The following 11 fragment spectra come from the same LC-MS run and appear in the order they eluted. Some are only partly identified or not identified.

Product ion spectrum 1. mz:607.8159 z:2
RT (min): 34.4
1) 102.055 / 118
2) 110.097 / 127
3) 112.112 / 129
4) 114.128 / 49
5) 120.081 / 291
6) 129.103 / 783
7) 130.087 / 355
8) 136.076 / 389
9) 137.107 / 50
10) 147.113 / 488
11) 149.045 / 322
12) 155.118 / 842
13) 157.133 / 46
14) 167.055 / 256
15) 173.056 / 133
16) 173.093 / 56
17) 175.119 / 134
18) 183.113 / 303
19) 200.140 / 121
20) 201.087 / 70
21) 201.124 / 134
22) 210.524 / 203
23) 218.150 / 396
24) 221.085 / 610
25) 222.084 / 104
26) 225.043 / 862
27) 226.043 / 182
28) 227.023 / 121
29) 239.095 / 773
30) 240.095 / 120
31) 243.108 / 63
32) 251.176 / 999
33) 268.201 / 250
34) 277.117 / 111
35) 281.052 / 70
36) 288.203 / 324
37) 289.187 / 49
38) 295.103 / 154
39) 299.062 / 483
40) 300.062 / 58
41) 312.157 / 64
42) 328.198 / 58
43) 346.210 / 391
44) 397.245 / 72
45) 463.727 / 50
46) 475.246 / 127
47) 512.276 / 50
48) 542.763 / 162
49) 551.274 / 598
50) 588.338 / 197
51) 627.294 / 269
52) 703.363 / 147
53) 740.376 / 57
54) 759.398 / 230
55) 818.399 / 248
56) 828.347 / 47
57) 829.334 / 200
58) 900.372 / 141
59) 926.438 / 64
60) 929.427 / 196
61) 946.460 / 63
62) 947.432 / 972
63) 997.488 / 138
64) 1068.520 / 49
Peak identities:
m/z 147.113: y(1)
m/z 218.150: y(2)
m/z 289.187: y(3)
m/z 346.210: y(4)
m/z 475.246: y(5)
m/z 588.338: y(6)
m/z 703.363: y(7)
m/z 818.399: y(8)
m/z 947.432: y(9)
m/z 268.201: b(2)
m/z 397.245: b(3)
m/z 512.276: b(4)
m/z 627.294: b(5)
m/z 740.376: b(6)
m/z 926.438: b(8)
m/z 463.727: b(8)(2+)
m/z 997.488: b(9)
m/z 1068.520: b(10)
m/z 129.103: y(1)-18
m/z 130.087: y(1)-17
m/z 200.140: y(2)-18
m/z 201.124: y(2)-17
m/z 328.198: y(4)-18
m/z 929.427: y(9)-18
m/z 251.176: b(2)-17
m/z 112.112: a(1)
m/z 102.055: Imm-E
Peptide call: [Delta:H(2)C(2)]-IKEDDIEGAAK, probability 85%; else something unlisted, probability 15%
Share of listed intensity explained: 44% | Source protein: Glutamate synthase (aspB1, Q18C58)

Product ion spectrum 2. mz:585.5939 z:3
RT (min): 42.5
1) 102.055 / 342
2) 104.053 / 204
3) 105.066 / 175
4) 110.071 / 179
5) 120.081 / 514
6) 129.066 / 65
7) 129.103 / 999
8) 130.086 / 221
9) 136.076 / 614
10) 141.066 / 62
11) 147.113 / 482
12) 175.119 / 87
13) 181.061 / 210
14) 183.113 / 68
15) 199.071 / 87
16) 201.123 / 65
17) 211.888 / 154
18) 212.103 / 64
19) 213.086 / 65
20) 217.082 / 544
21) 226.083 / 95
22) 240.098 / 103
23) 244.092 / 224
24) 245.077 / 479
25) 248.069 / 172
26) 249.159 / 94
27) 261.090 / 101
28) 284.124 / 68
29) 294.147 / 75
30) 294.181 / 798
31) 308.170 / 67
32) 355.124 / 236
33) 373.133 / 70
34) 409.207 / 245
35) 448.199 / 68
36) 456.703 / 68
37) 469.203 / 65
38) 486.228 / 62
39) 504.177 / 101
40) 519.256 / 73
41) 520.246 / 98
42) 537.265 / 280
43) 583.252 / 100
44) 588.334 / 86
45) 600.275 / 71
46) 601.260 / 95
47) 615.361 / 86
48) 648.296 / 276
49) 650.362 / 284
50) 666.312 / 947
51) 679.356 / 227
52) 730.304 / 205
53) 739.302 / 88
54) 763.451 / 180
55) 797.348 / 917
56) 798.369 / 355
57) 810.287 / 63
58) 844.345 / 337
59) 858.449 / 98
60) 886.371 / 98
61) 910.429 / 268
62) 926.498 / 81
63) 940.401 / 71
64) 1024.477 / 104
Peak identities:
m/z 147.113: y(1)
m/z 294.181: y(2)
m/z 409.207: y(3)
m/z 537.265: y(4)
m/z 666.312: y(5)
m/z 797.348: y(6)
m/z 910.429: y(7)
m/z 1024.477: y(8)
m/z 245.077: b(2)
m/z 601.260: b(5)
m/z 730.304: b(6)
m/z 844.345: b(7)
m/z 129.103: y(1)-18
m/z 130.086: y(1)-17
m/z 519.256: y(4)-18
m/z 520.246: y(4)-17
m/z 648.296: y(5)-18
m/z 469.203: b(4)-18
m/z 583.252: b(5)-18
m/z 940.401: b(8)-17
m/z 217.082: a(2)
m/z 226.083: internal NE-18
m/z 244.092: internal NE
m/z 261.090: internal ME
m/z 355.124: internal EQD-18
m/z 373.133: internal EQD
m/z 486.228: internal EKNN
m/z 504.177: internal MEQD
m/z 102.055: Imm-E
m/z 104.053: Imm-M
m/z 120.081: Imm-F
Peptide call: DEKNNENLMEQDFK selected as M+1, probability 99%
Share of listed intensity explained: 69% | Source protein: Peptidase propeptide and ypeb domain protein (CD630_16220, Q186H8)

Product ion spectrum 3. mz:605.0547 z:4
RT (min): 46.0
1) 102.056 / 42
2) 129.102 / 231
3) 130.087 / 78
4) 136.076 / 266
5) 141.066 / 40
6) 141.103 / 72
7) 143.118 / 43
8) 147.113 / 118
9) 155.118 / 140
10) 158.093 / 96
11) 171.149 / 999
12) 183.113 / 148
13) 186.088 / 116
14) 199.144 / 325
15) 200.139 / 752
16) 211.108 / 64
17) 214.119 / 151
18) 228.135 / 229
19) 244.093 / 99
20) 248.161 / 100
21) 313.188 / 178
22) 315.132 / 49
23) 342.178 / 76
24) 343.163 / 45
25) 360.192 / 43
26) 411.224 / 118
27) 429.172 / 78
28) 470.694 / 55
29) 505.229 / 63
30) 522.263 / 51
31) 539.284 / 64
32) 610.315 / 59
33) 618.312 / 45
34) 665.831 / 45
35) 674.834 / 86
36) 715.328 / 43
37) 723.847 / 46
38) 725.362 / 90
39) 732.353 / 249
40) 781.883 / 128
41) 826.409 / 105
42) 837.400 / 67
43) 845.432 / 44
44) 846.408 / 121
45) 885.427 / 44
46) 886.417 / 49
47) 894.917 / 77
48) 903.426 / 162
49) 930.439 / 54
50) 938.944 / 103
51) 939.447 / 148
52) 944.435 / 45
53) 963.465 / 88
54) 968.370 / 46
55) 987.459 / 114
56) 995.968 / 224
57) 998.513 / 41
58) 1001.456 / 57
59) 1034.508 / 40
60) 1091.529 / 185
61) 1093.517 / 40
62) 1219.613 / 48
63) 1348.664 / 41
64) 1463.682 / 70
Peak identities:
m/z 147.113: y(1)
m/z 248.161: y(2)
m/z 411.224: y(3)
m/z 539.284: y(4)
m/z 725.362: y(5)
m/z 826.409: y(6)
m/z 963.465: y(7)
m/z 1034.508: y(8)
m/z 1091.529: y(9)
m/z 1219.613: y(10)
m/z 610.315: y(10)(2+)
m/z 1348.664: y(11)
m/z 674.834: y(11)(2+)
m/z 1463.682: y(12)
m/z 732.353: y(12)(2+)
m/z 781.883: y(13)(2+)
m/z 903.426: y(15)(2+)
m/z 938.944: y(16)(2+)
m/z 995.968: y(17)(2+)
m/z 199.144: b(2)
m/z 313.188: b(3)
m/z 129.102: y(1)-18
m/z 130.087: y(1)-17
m/z 665.831: y(11)-18(2+)
m/z 894.917: y(15)-17(2+)
m/z 987.459: y(17)-17(2+)
m/z 837.400: b(8)-17
m/z 171.149: a(2)
m/z 158.093: internal NA-28
m/z 186.088: internal NA
m/z 200.139: internal NI-28
m/z 214.119: internal VN
m/z 228.135: internal NI
m/z 244.093: internal NE
m/z 315.132: internal ANE
m/z 342.178: internal NIN
m/z 343.163: internal NEV
m/z 429.172: internal NANE
m/z 102.056: Imm-E
m/z 136.076: Imm-Y
m/z 939.447: y(16)(2+) isotope
Peptide call: VVNINANEVDEKGAHTWQYTK selected as M+1, probability 99%
Share of listed intensity explained: 82% | Source protein: Aminotransferase (CD630_25150, Q182K1)

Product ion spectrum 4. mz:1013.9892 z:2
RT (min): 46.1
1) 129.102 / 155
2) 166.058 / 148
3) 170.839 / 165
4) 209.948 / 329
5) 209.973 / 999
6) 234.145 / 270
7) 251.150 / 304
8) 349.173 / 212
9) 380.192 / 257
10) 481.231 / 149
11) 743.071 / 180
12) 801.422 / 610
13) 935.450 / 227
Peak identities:
m/z 234.145: y(2)
m/z 349.173: y(3)
m/z 935.450: y(10)
m/z 251.150: b(2)
m/z 380.192: b(3)
m/z 481.231: b(4)
m/z 129.102: y(1)-18
Peptide call: LHETFYTTVGNGTSVAN[Deamidated]SK, probability 50%; else LHETFYTTVGN[Deamidated]GTSVANSK, probability 20%; else something unlisted, probability 30%

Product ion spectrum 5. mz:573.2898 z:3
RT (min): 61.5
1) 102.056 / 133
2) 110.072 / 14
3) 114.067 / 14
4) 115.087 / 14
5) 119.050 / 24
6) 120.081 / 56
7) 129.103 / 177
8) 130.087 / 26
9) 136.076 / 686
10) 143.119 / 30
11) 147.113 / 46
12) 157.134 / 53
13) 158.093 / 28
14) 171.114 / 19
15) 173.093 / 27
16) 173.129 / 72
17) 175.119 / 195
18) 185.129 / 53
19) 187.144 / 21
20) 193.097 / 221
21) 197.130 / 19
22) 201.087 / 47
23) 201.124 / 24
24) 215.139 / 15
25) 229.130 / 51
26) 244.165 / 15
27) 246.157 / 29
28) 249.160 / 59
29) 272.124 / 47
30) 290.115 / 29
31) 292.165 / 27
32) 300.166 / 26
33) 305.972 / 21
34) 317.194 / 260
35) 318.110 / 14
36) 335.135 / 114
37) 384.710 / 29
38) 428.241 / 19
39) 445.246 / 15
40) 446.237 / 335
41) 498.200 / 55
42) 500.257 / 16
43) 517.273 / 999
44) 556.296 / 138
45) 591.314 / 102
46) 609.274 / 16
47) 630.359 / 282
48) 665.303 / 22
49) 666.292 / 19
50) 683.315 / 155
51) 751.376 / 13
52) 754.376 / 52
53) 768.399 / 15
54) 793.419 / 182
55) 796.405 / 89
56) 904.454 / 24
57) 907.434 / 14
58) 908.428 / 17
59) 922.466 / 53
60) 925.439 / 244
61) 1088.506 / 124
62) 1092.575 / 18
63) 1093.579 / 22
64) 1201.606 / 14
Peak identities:
m/z 175.119: y(1)
m/z 246.157: y(2)
m/z 317.194: y(3)
m/z 446.237: y(4)
m/z 517.273: y(5)
m/z 630.359: y(6)
m/z 793.419: y(7)
m/z 922.466: y(8)
m/z 1092.575: y(10)
m/z 335.135: b(2)
m/z 498.200: b(3)
m/z 683.315: b(5)
m/z 796.405: b(6)
m/z 925.439: b(7)
m/z 1088.506: b(8)
m/z 158.093: y(1)-17
m/z 229.130: y(2)-17
m/z 300.166: y(3)-17
m/z 904.454: y(8)-18
m/z 318.110: b(2)-17
m/z 609.274: b(4)-17
m/z 665.303: b(5)-18
m/z 666.292: b(5)-17
m/z 907.434: b(7)-18
m/z 193.097: a(1)
m/z 143.119: internal GI-28
m/z 157.134: internal LA-28
m/z 171.114: internal GI
m/z 173.093: internal AE-28
m/z 185.129: internal LA
m/z 201.087: internal AE
m/z 272.124: internal AEA
m/z 292.165: internal YK
m/z 102.056: Imm-E
m/z 136.076: Imm-Y
m/z 1093.579: y(10) isotope
Peptide call: [Carbamidomethyl]-YNYKGIEYLAEAAR, probability 75%; else something unlisted, probability 25%

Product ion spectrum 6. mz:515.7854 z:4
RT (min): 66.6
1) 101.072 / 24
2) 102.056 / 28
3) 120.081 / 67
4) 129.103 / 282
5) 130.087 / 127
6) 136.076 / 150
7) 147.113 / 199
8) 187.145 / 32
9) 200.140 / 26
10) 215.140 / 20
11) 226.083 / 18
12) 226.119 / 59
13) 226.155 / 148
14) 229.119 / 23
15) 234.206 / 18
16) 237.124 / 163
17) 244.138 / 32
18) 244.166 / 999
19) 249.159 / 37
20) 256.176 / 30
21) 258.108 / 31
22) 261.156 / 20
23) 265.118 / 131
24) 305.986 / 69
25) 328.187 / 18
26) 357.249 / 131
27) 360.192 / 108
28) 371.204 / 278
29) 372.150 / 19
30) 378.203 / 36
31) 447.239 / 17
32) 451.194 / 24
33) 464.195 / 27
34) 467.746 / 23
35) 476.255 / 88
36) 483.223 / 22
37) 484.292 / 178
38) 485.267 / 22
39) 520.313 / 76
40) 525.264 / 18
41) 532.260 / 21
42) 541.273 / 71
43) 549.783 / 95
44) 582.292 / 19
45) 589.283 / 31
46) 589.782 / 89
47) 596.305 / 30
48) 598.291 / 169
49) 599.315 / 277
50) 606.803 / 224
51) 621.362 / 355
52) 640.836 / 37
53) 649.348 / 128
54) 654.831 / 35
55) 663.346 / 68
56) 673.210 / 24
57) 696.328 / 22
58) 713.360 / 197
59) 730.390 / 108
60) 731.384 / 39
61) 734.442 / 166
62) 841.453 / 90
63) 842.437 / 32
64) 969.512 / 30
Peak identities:
m/z 147.113: y(1)
m/z 244.166: y(2)
m/z 357.249: y(3)
m/z 520.313: y(4)
m/z 621.362: y(5)
m/z 734.442: y(6)
m/z 256.176: b(2)
m/z 371.204: b(3)
m/z 484.292: b(4)
m/z 599.315: b(5)
m/z 713.360: b(6)
m/z 841.453: b(7)
m/z 969.512: b(8)
m/z 485.267: b(8)(2+)
m/z 549.783: b(9)(2+)
m/z 606.803: b(10)(2+)
m/z 663.346: b(11)(2+)
m/z 129.103: y(1)-18
m/z 130.087: y(1)-17
m/z 226.155: y(2)-18
m/z 582.292: b(5)-17
m/z 696.328: b(6)-17
m/z 476.255: b(8)-18(2+)
m/z 541.273: b(9)-17(2+)
m/z 598.291: b(10)-17(2+)
m/z 654.831: b(11)-17(2+)
m/z 187.145: internal LT-28
m/z 215.140: internal LT
m/z 229.119: internal DL
m/z 237.124: internal TY-28
m/z 258.108: internal QE
m/z 265.118: internal TY
m/z 328.187: internal VDL
m/z 360.192: internal LTY-18
m/z 372.150: internal QEN
m/z 378.203: internal LTY
m/z 101.072: Imm-Q
m/z 102.056: Imm-E
m/z 136.076: Imm-Y
Peptide call: RVDLDNKQENILTYIPK selected as M+1, probability 99%
Share of listed intensity explained: 84% | Source protein: Thiazole synthase (thiG, Q186R1)

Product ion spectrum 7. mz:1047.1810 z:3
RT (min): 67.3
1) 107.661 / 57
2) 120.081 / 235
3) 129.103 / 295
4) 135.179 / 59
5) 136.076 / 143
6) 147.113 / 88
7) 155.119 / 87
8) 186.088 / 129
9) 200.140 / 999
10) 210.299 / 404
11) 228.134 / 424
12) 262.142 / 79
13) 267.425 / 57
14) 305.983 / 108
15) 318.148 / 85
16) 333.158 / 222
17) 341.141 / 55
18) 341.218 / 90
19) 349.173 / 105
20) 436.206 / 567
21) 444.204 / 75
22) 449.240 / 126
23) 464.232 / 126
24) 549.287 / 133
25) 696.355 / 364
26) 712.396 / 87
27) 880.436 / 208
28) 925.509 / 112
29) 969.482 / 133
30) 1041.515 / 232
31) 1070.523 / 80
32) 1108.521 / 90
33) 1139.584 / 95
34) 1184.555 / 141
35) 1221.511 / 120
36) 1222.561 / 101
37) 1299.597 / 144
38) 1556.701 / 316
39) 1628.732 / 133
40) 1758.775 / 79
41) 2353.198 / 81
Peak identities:
m/z 147.113: y(1)
m/z 262.142: y(2)
m/z 349.173: y(3)
m/z 436.206: y(4)
m/z 549.287: y(5)
m/z 696.355: y(6)
m/z 969.482: y(8)
m/z 1070.523: y(9)
m/z 1184.555: y(10)
m/z 1299.597: y(11)
m/z 1628.732: y(14)
m/z 228.134: b(2)
m/z 341.218: b(3)
m/z 712.396: b(6)
m/z 925.509: b(8)
m/z 1139.584: b(10)
m/z 129.103: y(1)-18
m/z 200.140: a(2)
m/z 120.081: Imm-F
Peptide call: NILDKQNVVDNKESELDNTC[Carbamidomethyl]IFISSDK selected as M+1, probability 95%
Share of listed intensity explained: 59% | Source protein: Selenium metabolism protein yedf (CD630_36670, Q181S1)

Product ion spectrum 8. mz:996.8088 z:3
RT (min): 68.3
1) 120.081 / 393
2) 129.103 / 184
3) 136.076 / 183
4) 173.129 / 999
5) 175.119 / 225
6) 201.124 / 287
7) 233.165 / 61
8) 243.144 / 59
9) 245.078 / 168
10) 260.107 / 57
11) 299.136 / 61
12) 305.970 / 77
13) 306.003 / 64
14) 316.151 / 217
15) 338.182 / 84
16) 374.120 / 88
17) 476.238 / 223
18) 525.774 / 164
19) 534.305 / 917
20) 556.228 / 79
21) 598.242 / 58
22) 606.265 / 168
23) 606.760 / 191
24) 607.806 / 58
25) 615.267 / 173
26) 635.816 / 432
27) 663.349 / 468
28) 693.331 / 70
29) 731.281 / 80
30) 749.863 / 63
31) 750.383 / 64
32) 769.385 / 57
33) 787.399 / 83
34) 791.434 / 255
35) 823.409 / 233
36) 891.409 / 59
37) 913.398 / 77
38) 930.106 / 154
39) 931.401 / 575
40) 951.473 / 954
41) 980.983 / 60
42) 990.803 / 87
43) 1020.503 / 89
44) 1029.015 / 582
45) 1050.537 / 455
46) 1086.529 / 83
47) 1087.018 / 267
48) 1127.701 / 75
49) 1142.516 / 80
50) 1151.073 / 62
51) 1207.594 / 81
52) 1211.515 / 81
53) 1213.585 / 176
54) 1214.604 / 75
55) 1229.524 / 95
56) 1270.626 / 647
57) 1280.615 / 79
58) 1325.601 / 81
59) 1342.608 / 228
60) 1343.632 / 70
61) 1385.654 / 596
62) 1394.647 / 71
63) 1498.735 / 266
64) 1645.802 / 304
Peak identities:
m/z 175.119: y(1)
m/z 338.182: y(2)
m/z 534.305: y(4)
m/z 663.349: y(5)
m/z 791.434: y(6)
m/z 951.473: y(7)
m/z 476.238: y(7)(2+)
m/z 1050.537: y(8)
m/z 525.774: y(8)(2+)
m/z 1270.626: y(10)
m/z 635.816: y(10)(2+)
m/z 1385.654: y(11)
m/z 693.331: y(11)(2+)
m/z 1498.735: y(12)
m/z 749.863: y(12)(2+)
m/z 1645.802: y(13)
m/z 823.409: y(13)(2+)
m/z 1029.015: y(17)(2+)
m/z 1086.529: y(18)(2+)
m/z 1207.594: y(20)(2+)
m/z 201.124: b(2)
m/z 316.151: b(3)
m/z 931.401: b(8)
m/z 1229.524: b(11)
m/z 615.267: b(11)(2+)
m/z 1342.608: b(12)
m/z 1020.503: y(17)-17(2+)
m/z 556.228: b(5)-18
m/z 913.398: b(8)-18
m/z 1211.515: b(11)-18
m/z 606.265: b(11)-18(2+)
m/z 606.760: b(11)-17(2+)
m/z 173.129: a(2)
m/z 990.803: precursor-17(3+)
m/z 243.144: internal NK
m/z 245.078: internal DE
m/z 260.107: internal VC[Carbamidomethyl]
m/z 299.136: internal PNS
m/z 374.120: internal DEE
m/z 120.081: Imm-F
m/z 136.076: Imm-Y
Peptide call: SIDEENKDPNSIFLDGYVC[Carbamidomethyl]KEPVYR selected as M+1, probability 99%
Share of listed intensity explained: 85% | Source protein: Single-stranded DNA-binding protein (ssb, Q17ZY1)

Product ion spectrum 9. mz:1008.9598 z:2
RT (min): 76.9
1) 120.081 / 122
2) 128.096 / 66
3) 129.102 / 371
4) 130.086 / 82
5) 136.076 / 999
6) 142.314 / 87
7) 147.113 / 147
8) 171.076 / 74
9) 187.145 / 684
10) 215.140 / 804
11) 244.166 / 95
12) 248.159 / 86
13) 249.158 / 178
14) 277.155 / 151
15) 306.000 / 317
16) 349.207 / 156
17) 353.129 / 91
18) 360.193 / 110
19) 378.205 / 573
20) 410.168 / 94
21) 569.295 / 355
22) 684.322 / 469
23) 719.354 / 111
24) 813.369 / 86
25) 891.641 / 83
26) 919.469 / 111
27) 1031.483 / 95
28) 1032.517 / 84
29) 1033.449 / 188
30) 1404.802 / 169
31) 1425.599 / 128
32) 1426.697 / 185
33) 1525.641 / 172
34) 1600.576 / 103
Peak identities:
m/z 147.113: y(1)
m/z 248.159: y(2)
m/z 349.207: y(3)
m/z 569.295: y(5)
m/z 684.322: y(6)
m/z 813.369: y(7)
m/z 1033.449: y(9)
m/z 1525.641: y(13)
m/z 215.140: b(2)
m/z 378.205: b(3)
m/z 129.102: y(1)-18
m/z 130.086: y(1)-17
m/z 360.193: b(3)-18
m/z 187.145: a(2)
m/z 249.158: internal LY-28
m/z 277.155: internal LY
m/z 120.081: Imm-F
m/z 136.076: Imm-Y
Peptide call: TLYLTFDEGYEN[Deamidated]GYTTK selected as M+1, probability 65%; else something unlisted, probability 35%

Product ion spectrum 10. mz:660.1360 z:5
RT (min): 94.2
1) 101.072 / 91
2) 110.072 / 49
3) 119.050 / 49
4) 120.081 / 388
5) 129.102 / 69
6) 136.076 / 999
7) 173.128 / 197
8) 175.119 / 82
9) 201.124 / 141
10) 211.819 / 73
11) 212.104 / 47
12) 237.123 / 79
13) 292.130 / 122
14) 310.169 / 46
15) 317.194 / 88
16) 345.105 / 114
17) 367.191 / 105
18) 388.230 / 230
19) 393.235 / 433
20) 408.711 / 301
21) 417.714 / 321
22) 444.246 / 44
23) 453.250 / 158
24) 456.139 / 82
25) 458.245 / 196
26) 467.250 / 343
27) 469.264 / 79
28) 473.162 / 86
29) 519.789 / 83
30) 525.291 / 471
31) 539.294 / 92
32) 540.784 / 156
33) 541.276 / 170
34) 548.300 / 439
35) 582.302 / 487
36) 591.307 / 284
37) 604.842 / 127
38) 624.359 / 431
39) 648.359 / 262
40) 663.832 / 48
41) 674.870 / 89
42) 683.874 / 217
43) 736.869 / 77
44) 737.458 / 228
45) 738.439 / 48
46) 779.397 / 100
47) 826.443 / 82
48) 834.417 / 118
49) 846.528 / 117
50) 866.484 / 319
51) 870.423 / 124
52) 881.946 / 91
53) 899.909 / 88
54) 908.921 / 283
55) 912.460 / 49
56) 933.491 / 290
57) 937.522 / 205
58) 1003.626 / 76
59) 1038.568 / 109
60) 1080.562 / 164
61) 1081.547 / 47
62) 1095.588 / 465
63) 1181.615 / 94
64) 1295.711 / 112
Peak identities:
m/z 175.119: y(1)
m/z 317.194: y(3)
m/z 388.230: y(4)
m/z 525.291: y(5)
m/z 624.359: y(6)
m/z 866.484: y(8)
m/z 937.522: y(9)
m/z 469.264: y(9)(2+)
m/z 1038.568: y(10)
m/z 519.789: y(10)(2+)
m/z 1095.588: y(11)
m/z 548.300: y(11)(2+)
m/z 604.842: y(12)(2+)
m/z 1295.711: y(13)
m/z 648.359: y(13)(2+)
m/z 683.874: y(14)(2+)
m/z 826.443: y(17)(2+)
m/z 912.460: y(19)(2+)
m/z 393.235: b(3)
m/z 310.169: b(5)(2+)
m/z 367.191: b(6)(2+)
m/z 834.417: b(7)
m/z 417.714: b(7)(2+)
m/z 933.491: b(8)
m/z 467.250: b(8)(2+)
m/z 1080.562: b(9)
m/z 540.784: b(9)(2+)
m/z 1181.615: b(10)
m/z 591.307: b(10)(2+)
m/z 736.869: b(12)(2+)
m/z 908.921: b(16)(2+)
m/z 539.294: y(11)-18(2+)
m/z 674.870: y(14)-18(2+)
m/z 120.081: b(2)-17(2+)
m/z 408.711: b(7)-18(2+)
m/z 458.245: b(8)-18(2+)
m/z 582.302: b(10)-18(2+)
m/z 663.832: b(11)-18(2+)
m/z 899.909: b(16)-18(2+)
m/z 173.128: internal TV-28
m/z 201.124: internal TV
m/z 292.130: internal YQ
m/z 345.105: internal GDGD
m/z 101.072: Imm-Q
m/z 110.072: Imm-H
m/z 136.076: Imm-Y
Peptide call: RVHPENTVFTYQGDGDLASIGTAEIVHAAAR selected as M+1, probability 99%
Share of listed intensity explained: 86% | Source protein: Ferredoxin/flavodoxin oxidoreductase,beta subunit (CD630_01170, Q18CK7)

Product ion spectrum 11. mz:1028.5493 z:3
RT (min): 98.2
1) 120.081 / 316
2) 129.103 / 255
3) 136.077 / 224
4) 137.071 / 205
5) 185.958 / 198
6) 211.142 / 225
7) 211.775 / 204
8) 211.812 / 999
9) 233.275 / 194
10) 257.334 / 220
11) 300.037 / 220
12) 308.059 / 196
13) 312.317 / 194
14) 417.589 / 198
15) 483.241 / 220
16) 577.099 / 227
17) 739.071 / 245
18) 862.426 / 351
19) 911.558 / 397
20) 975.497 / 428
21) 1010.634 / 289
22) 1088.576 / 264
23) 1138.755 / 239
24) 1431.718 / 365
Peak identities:
m/z 862.426: y(7)
m/z 975.497: y(8)
m/z 1088.576: y(9)
m/z 1431.718: y(12)
m/z 911.558: b(8)
m/z 129.103: y(1)-18
Peptide call: IIDKVTQIGGLGNENVVEDILDIQEETK selected as M+1, probability 55%; else something unlisted, probability 45%

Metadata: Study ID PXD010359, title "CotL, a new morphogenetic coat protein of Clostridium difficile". Derived from Clostridioides difficile 630. The sample: strain: 630; material: spores; extract: total spore proteins, urea 8 M. Proteolytic enzyme: trypsin. The instrument in this experiment was Q Exactive HF; ions were fragmented by HCD.